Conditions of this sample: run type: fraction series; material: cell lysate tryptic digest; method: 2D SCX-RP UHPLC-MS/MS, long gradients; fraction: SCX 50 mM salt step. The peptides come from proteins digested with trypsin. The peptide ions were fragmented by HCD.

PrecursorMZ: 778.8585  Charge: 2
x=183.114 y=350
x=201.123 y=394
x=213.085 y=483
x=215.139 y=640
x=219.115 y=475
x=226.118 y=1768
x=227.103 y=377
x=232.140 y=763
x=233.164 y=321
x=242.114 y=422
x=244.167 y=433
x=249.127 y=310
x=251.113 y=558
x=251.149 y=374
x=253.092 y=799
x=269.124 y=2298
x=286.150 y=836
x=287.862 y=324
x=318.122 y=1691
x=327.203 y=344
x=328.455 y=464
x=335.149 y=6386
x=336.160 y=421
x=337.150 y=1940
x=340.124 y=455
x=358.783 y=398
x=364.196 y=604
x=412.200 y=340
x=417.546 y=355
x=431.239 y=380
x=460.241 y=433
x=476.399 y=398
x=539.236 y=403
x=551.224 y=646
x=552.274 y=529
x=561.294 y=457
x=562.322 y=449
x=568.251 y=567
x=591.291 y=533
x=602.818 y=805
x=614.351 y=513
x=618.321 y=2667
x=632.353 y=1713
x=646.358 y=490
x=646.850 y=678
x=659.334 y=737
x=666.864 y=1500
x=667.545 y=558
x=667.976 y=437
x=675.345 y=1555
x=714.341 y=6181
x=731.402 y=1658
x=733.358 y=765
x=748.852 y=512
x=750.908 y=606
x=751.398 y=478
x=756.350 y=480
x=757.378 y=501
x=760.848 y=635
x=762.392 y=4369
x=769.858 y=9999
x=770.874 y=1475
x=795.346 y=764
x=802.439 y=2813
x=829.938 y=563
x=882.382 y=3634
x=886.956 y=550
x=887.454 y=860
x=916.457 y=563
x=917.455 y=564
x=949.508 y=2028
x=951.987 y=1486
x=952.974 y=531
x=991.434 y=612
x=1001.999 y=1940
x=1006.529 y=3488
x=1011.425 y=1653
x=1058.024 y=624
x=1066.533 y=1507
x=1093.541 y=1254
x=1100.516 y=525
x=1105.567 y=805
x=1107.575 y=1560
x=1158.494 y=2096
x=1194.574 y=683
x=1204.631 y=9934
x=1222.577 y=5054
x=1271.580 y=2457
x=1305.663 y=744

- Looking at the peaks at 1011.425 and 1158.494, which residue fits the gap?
  Peak-to-peak difference 147.069; matches phenylalanine (F), residue mass 147.068.

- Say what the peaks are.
  769.858 → parent-H2O 2+
335.149 → y2
714.341 → y11 2+
1222.577 → b10
882.382 → y7
1271.580 → y10
269.124 → b2-NH3
1158.494 → y9
318.122 → y2-NH3
1011.425 → y8
675.345 → b5
1093.541 → b9
286.150 → b2
795.346 → y6
1194.574 → a10
551.224 → y4
201.123 → int. LS
183.114 → int. LS-H2O

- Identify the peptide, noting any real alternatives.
  ERLFESMLSEC[+57.0215]R, 0.90

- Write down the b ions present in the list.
  b2, b5, b9 and b10.

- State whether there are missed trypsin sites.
  Missed cleavage count: 1; located after R2.

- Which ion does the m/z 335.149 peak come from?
  The ion at m/z 335.149 is y2, corresponding to the last 2 residues (CR), charge 1+.

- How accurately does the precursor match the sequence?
  Using the theoretical m/z of 778.8634, one obtains an error of -6.3 ppm.